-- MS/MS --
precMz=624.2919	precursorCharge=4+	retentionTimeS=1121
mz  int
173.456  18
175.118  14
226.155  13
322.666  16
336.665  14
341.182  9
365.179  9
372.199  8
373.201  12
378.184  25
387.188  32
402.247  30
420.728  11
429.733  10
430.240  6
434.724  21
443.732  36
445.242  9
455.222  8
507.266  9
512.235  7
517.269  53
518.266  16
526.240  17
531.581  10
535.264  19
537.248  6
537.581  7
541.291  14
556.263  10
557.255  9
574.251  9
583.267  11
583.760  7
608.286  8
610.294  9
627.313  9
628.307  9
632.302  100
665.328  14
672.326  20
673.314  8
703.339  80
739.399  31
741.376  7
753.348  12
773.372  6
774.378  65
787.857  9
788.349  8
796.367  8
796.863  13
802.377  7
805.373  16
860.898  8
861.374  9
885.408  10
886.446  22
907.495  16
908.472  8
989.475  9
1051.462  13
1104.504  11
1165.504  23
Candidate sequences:
1. TRNYHTFMNPKDSQAADDQVR, probability 75%
Ion assignments:
m/z 632.302: y5
m/z 703.339: y6
m/z 774.378: y7
m/z 517.269: y4
m/z 387.188: b6^2
m/z 402.247: y3
m/z 378.184: b6-H2O^2
m/z 1165.504: b9
m/z 672.326: b5
m/z 535.264: b4
m/z 526.240: b8^2
m/z 336.665: b5^2
m/z 665.328: y12^2
m/z 175.118: y1
m/z 226.155: int. PK
m/z 1051.462: b8
m/z 796.863: b13^2
m/z 753.348: b12^2
m/z 583.267: b9^2
m/z 1104.504: y10
m/z 531.581: b13^3
m/z 885.408: y8-NH3
m/z 989.475: y9
m/z 507.266: a4
m/z 627.313: int. PKDSQA
m/z 787.857: y14^2
m/z 574.251: b9-H2O^2
m/z 341.182: int. PKD
m/z 608.286: y16^3
m/z 860.898: b14^2
m/z 455.222: int. NPKD
m/z 788.349: b13-NH3^2
m/z 372.199: b3
m/z 773.372: b6

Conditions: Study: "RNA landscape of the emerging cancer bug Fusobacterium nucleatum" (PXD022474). Taxon: Fusobacterium nucleatum subsp. nucleatum ATCC 23726. Sample conditions: strain: ATCC 23726. Proteins were digested with trypsin. The mass spectrometer used was Orbitrap Fusion, with HCD as the fragmentation method.